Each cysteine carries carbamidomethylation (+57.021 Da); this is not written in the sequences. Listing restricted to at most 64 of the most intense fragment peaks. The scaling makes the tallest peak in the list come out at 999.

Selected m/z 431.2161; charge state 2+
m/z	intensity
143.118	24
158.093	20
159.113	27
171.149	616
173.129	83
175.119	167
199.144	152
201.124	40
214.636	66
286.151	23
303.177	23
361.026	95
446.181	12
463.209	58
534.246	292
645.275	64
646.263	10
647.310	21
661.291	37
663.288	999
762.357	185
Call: VVEACQR [confident]
Formula: C34H60N12O12S; Calculated mass: 860.4174 Da
Annotation:
143.118	24	?
158.093	20	y1-NH3
159.113	27	?
171.149	616	a2
173.129	83	?
175.119	167	y1
199.144	152	b2
201.124	40	?
214.636	66	?
286.151	23	y2-NH3
303.177	23	y2
361.026	95	?
446.181	12	y3-NH3
463.209	58	y3
534.246	292	y4
645.275	64	y5-H2O
646.263	10	y5-NH3
647.310	21	?
661.291	37	?
663.288	999	y5
762.357	185	y6

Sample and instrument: Peptides were generated by digestion with trypsin. Note that the instrument was Q Exactive.